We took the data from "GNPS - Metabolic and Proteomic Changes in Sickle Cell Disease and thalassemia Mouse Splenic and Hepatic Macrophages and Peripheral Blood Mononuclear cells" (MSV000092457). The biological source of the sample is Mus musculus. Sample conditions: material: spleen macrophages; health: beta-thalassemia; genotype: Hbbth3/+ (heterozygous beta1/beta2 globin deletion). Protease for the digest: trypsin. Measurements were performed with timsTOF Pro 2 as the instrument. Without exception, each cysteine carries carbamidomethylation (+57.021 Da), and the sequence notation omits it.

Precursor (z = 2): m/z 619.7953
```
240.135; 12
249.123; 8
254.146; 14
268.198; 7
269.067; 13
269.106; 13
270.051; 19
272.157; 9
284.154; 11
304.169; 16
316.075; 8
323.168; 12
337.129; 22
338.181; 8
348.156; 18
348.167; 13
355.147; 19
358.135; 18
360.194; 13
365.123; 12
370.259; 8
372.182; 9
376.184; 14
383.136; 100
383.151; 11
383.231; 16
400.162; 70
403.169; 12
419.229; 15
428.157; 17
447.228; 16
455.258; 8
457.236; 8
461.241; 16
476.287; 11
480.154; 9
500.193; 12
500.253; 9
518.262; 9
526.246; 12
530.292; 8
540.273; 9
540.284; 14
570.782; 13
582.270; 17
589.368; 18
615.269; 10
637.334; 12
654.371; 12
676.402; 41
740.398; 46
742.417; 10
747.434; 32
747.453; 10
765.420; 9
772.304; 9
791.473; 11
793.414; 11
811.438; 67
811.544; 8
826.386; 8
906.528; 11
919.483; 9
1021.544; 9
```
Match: CGN[Ammonia-loss]IASIM[Oxidation]VFK (0.40)
Measured neutral mass: 1237.576 Da
Annotation: a4 (400.162), y7 (811.438), y6 (740.398), y6-CH4SO (676.402), y7-CH4SO (747.434), y5-CH4SO (589.368), b4 (428.157), y4 (540.284), y4-CH4SO (476.287), y9 (1021.544)